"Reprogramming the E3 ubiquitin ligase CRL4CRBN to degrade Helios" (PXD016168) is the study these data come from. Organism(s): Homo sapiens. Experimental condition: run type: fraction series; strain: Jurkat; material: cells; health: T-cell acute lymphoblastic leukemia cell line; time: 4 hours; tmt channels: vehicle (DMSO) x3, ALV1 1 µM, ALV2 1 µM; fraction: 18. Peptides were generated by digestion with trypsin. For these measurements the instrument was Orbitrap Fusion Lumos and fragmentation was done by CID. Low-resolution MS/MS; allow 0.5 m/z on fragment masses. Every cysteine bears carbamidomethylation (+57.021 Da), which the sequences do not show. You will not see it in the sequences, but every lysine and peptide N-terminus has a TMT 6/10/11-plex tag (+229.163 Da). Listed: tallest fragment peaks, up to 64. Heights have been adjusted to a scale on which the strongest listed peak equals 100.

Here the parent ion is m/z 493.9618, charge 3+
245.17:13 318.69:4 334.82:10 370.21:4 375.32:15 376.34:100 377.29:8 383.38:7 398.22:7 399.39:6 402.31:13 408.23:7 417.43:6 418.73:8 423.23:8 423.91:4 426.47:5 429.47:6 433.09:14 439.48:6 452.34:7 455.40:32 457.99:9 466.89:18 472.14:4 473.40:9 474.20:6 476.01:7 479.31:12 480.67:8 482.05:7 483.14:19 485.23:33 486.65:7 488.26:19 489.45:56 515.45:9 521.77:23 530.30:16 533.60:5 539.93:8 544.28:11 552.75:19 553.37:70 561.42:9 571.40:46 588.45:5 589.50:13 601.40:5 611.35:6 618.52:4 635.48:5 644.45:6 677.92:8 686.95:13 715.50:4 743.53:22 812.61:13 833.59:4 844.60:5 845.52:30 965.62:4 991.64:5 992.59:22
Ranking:
  VELPPAELVQR (99%)
Modified residues: only the fixed ones
Calculated mass: 1478.8660 Da
Mass error: -1.6 ppm
Share of listed intensity explained: 27%
From protein: SURP and G-patch domain-containing protein 1 (SUGP1, Q8IWZ8)
Position in protein: 394-404
Neutral mass: 1478.864 Da
Residues the ladder does not order: V1-L3, Q10-R11
Marked peaks: 553.37: b(3)-H2O, 571.40: b(3), 455.40: y(8)++, 488.26: prec-H2O+++, 812.61: y(7), 402.31: y(3), 589.50: b(9)++, 515.45: y(4), 539.93: b(8)++, 383.38: b(5)++, 644.45: y(5), 715.50: y(6), 965.62: b(7)